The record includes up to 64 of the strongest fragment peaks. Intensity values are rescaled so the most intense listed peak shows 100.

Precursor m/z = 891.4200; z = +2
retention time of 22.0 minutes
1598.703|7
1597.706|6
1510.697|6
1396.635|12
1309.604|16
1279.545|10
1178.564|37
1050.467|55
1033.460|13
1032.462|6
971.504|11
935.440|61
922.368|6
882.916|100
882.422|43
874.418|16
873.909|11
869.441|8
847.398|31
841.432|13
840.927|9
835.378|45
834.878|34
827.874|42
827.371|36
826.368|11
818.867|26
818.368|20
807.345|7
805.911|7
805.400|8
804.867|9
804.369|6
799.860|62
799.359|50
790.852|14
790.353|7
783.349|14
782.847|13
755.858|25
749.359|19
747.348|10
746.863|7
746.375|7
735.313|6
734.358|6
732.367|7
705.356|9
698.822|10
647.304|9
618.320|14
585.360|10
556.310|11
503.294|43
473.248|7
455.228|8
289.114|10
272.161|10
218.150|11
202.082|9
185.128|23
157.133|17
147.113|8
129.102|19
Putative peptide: IASNSMKDWMDREAK
Assignment confidence: 99%
Mods: none
Formula: C74H120N22O25S2
Theoretical neutral mass: 1780.8236 Da
Precursor error: +1.0 ppm
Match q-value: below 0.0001
Protein: Uncharacterized protein (Amuc_1910, B2UNK8)
Annotation: 147.113 (y1); 218.150 (y2); 503.294 (y4); 618.320 (y5); 749.359 (y6); 935.440 (y7); 1050.467 (y8); 1178.564 (y9); 1309.604 (y10); 1396.635 (y11); 698.822 (y11++); 1597.706 (y13); 799.359 (y13++); 834.878 (y14++); 185.128 (b2); 272.161 (b3); 732.367 (b7); 847.398 (b8); 1279.545 (b11); 782.847 (b13++); 818.368 (b14++); 129.102 (y1-H2O); 1032.462 (y8-H2O); 790.353 (y13-H2O++); 790.852 (y13-NH3++); 826.368 (y14-NH3++); 455.228 (b5-H2O); 157.133 (a2); 882.422 (parent-H2O++); 202.082 (internal SN); 289.114 (internal SNS); 783.349 (b13++ iso1); 799.860 (y13++ iso1); 818.867 (b14++ iso1); 835.378 (y14++ iso1); 1598.703 (y13 iso1)

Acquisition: The sample comes from Akkermansia muciniphila ATCC BAA-835. Conditions of this sample: strain: MucT (ATCC BAA-835); material: cells; medium: basal medium; treatment: vehicle control; time: 21 h. The digestion used trypsin. Fragmentation by HCD; spectra measured on Orbitrap Exploris 480.